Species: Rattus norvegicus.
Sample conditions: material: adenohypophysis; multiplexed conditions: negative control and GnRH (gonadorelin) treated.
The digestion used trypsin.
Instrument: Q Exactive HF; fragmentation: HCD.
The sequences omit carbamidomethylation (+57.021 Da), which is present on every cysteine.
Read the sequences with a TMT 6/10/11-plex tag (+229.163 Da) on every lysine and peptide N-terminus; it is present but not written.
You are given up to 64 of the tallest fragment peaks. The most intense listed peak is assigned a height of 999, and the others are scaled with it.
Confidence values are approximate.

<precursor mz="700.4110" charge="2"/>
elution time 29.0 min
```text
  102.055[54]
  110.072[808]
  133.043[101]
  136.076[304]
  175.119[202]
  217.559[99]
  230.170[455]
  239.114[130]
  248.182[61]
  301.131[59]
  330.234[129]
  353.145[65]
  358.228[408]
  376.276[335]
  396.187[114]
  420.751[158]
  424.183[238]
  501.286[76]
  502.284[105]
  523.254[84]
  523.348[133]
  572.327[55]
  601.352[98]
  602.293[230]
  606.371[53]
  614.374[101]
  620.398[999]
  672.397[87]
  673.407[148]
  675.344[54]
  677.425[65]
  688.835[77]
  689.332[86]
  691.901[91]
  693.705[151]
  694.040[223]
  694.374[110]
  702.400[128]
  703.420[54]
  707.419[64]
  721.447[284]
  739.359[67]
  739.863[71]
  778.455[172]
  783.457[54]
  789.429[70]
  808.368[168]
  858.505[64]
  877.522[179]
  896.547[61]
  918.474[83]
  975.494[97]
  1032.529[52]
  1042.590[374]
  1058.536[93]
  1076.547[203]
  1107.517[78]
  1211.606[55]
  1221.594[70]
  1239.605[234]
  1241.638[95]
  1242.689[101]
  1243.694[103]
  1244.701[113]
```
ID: QPQSLIVTER
Chance of being right: 0.90
Mods: only the fixed ones
Formula: C58[13C]4H107N16[15N]O19
Calculated monoisotopic mass: 1398.8034 Da
Error: +2.9 ppm
Share of listed intensity explained: 18%
Neutral mass: 1398.807 Da
Order taken from the database: P2-L5, V7-E9
Fragment assignments: y1 175.12; y9 1042.59; b1 358.23; b5 783.46; b6 896.55; a1 330.23; prec-NH3++ 691.90; Imm-E 102.06; cleaved tag 230.17